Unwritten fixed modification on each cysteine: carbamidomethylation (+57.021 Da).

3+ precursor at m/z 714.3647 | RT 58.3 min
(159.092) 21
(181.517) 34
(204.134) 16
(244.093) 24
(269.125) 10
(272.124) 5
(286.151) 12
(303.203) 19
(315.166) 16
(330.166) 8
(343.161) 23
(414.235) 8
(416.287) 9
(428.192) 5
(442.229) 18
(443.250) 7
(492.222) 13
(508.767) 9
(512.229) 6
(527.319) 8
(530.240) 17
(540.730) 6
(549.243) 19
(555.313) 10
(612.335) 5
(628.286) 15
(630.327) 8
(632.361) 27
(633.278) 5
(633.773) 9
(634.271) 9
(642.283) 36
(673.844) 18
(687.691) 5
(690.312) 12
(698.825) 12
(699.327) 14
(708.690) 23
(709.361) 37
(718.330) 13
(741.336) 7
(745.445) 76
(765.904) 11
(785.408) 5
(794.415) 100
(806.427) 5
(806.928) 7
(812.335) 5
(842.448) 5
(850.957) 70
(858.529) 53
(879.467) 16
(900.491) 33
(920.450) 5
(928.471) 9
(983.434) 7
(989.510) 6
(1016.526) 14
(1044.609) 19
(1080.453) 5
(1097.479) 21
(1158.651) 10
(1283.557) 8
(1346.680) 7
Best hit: ERPM[+15.9949]PNNQNWIISEIVGK
How sure: 99%
Lower-ranked matches: -
Modified residues: oxidation on M4; Calculated monoisotopic mass: 2140.0735 Da; Matched intensity: 51%; Source protein: MIR domain-containing protein (CHLRE_16g665450v5, A0A2K3CTW4); Location: 796-813; Neutral mass: 2140.072 Da; Stretches of unproven order: E1-R2, P3-M4, P5-N6, S13-E14, G17-K18
Identified fragments: y2 at 204.134 | y3 at 303.203 | y4 at 416.287 | y6 at 632.361 | y7 at 745.445 | y8 at 858.529 | y9 at 1044.609 | y10 at 1158.651 | y14^2+ at 806.427 | y16^2+ at 928.471 | b2 at 286.151 | b4 at 530.240 | b6 at 741.336 | b7^2+ at 428.192 | b8 at 983.434 | b8^2+ at 492.222 | b9 at 1097.479 | b9^2+ at 549.243 | b10 at 1283.557 | b10^2+ at 642.283 | b11^2+ at 698.825 | y5-H2O at 527.319 | b2-NH3 at 269.125 | b4-H2O at 512.229 | b9-NH3 at 1080.453 | b9-NH3^2+ at 540.730 | b10-H2O^2+ at 633.278 | b10-NH3^2+ at 633.773 | b11-NH3^2+ at 690.312 | p-NH3^3+ at 708.690 | int. ISE at 330.166 | int. IISE at 443.250 | imm W at 159.092 | b10-NH3^2+ M+1 at 634.271 | b11^2+ M+1 at 699.327 | y14^2+ M+1 at 806.928

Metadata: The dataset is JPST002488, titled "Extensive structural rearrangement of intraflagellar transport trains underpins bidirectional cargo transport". The sample was taken from Chlamydomonas reinhardtii. The sample: strain: CC-4422 (dhc1b-3, mt+); genotype: dhc1b-3 temperature-sensitive dynein-2 heavy chain mutant; material: cilia; treatment: 34 °C for 10 hours, in situ DSSO cross-linking; medium: Tris-acetate-phosphate (TAP); extract: DSSO cross-linked peptides, size exclusion chromatography fraction; fraction: SEC C4. Peptides were generated by digestion with trypsin. Tandem mass spectra were obtained on Orbitrap Eclipse.